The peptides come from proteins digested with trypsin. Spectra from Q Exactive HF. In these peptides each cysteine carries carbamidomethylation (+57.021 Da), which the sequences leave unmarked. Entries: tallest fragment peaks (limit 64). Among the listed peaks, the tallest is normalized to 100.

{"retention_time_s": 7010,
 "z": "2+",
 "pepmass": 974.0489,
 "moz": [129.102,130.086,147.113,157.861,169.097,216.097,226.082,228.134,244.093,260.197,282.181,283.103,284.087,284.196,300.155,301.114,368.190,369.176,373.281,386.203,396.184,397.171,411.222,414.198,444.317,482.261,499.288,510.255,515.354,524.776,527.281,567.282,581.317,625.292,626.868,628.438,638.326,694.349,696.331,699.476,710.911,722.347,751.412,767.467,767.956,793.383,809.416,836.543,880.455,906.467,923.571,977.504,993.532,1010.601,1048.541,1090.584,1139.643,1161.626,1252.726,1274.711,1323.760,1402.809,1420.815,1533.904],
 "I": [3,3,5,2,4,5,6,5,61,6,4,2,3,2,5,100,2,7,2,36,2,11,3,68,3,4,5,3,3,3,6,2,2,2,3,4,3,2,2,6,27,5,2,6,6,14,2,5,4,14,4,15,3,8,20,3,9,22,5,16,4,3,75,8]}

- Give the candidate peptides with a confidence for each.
  NEGIIPALESSHALAALLK
Confidence: near certain

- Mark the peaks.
  m/z 129.102: y1-H2O+
m/z 130.086: y1-NH3+
m/z 147.113: y1+
m/z 169.097: PA internal
m/z 216.097: a2+
m/z 226.082: b2-H2O+
m/z 244.093: b2+
m/z 260.197: y2+
m/z 282.181: IPA internal
m/z 283.103: b3-H2O+
m/z 284.087: b3-NH3+
m/z 284.196: GII internal
m/z 300.155: EGI internal
m/z 301.114: b3+
m/z 373.281: y3+
m/z 386.203: a4+
m/z 396.184: b4-H2O+
m/z 397.171: b4-NH3+
m/z 411.222: PALE internal
m/z 414.198: b4+
m/z 444.317: y4+
m/z 499.288: a5+
m/z 510.255: b5-NH3+
m/z 515.354: y5+
m/z 527.281: b5+
m/z 626.868: y12++
m/z 628.438: y6+
m/z 699.476: y7+
m/z 710.911: y14++
m/z 836.543: y8+
m/z 923.571: y9+
m/z 1010.601: y10+
m/z 1139.643: y11+
m/z 1252.726: y12+
m/z 1323.760: y13+
m/z 1402.809: y14-H2O+
m/z 1420.815: y14+
m/z 1533.904: y15+

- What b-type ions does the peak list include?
  b2, b3, b4 and b5.

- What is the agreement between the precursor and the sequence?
  We calculate m/z 974.0491, so the error is -0.2 ppm.